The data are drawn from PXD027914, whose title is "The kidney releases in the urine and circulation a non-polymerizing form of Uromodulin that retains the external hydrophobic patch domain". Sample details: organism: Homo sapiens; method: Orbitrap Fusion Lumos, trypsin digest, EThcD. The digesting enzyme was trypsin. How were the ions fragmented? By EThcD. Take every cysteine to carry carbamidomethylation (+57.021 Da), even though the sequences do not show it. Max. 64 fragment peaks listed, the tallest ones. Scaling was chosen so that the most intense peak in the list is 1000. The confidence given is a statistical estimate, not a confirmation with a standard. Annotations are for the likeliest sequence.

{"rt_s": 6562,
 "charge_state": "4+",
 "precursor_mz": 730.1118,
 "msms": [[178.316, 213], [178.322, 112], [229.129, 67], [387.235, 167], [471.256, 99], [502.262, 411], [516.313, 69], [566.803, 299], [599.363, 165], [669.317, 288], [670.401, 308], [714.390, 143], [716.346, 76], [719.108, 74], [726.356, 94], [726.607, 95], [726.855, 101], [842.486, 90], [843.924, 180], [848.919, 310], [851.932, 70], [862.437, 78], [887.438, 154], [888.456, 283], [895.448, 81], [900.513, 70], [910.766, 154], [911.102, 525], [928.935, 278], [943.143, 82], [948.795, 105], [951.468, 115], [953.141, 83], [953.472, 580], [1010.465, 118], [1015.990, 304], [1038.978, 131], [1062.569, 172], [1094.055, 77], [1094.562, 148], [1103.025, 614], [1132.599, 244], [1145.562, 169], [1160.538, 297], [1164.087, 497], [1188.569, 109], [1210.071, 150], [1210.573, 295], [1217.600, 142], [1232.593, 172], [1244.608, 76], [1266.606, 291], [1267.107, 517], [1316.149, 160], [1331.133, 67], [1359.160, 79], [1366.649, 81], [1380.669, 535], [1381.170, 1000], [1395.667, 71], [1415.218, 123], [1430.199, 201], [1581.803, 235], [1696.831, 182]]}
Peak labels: 516.313 y4; 851.932 y14++; 895.448 y15++; 599.363 z5; 714.390 z6; 842.486 z7; 1062.569 z9; 669.317 z11++; 843.924 z14++; 887.438 z15++; 951.468 z17++; 1015.990 z18++; 911.102 z24+++; 387.235 c4; 502.262 c5; 888.456 c8; 1145.562 c11; 1232.593 c12; 1581.803 c15; 1696.831 c16; 848.919 c16++; 928.935 c17++; 1010.465 c18++; 1038.978 c19++; 1103.025 c20++; 1160.538 c21++; 1210.071 c22++; 1266.606 c23++; 1316.149 c24++; 1380.669 c25++; 900.513 z8+H; 1210.573 c22++ isotope; 1267.107 c23++ isotope; 1381.170 c25++ isotope
Match: LGAQDCLLEAGSLVHDCYGKDVIVER
Estimated confidence: high, 99%
Modifications: only the fixed ones
Molecular formula: C124H201N35O42S2
Mass error: +2.4 ppm
Intensity explained: 66%
Bonds covered: 18 of 25